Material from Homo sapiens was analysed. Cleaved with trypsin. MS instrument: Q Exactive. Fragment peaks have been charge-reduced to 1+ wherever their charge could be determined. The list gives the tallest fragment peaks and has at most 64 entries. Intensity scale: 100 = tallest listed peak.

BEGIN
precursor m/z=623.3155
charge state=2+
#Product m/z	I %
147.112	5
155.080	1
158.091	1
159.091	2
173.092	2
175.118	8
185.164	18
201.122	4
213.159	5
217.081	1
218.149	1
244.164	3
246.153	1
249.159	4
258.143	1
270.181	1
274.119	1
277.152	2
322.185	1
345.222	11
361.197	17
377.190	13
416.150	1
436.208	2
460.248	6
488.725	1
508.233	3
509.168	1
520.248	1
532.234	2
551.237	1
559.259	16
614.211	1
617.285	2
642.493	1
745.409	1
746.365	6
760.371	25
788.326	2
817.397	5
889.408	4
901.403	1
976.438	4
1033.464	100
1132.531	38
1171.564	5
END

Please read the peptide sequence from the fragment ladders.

With m/z 623.3155 and charge 2+, the precursor has a neutral mass of 1244.616 Da.

y ladder as read from the C-terminus, with water plus a proton (19.018) as the base:
y1 175.118: +156.100 = R
y2 246.153: +71.035 = A
y3 345.222: +99.069 = V
y4 460.248: +115.026 = D
y6 760.371: +300.123 = possibly H + Y, or N + W
y7 889.408: +129.037 = E
y8 976.438: +87.030 = S
y9 1033.464: +57.026 = G
y10 1132.531: +99.067 = V
Remainder from the last y ion to MH+: 113.09 = L/I

Stepping through the b ions from the N-terminus, beginning from a proton (1.007):
b2 213.159: +212.152 = possibly L/I + V
b3 270.181: +57.022 = G
b 901.403: +631.222 = a stretch that the mass alone does not identify
End of the b ladder to MH+ - H2O: 326.21 = a stretch that the mass alone does not identify

Reading, N- to C-terminus: LVGSE(300.123 Da)DVAR (unresolved stretches are given as masses). I and L are not distinguished.

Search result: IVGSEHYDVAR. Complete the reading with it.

300.123 = HY (calculated 300.122)
Total: 1244.615 Da calculated, 1244.616 Da from the precursor.

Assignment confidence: confident, 99%
Labelled peaks: 175.12: y1; 246.15: y2; 345.22: y3; 460.25: y4; 760.37: y6; 889.41: y7; 976.44: y8; 488.73: y8^2+; 1033.46: y9; 1132.53: y10; 213.16: b2; 270.18: b3; 901.40: b8; 158.09: y1-17; 436.21: y7-18^2+; 508.23: y9-18^2+; 185.16: a2; 217.08: int. SE; 416.15: int. HYD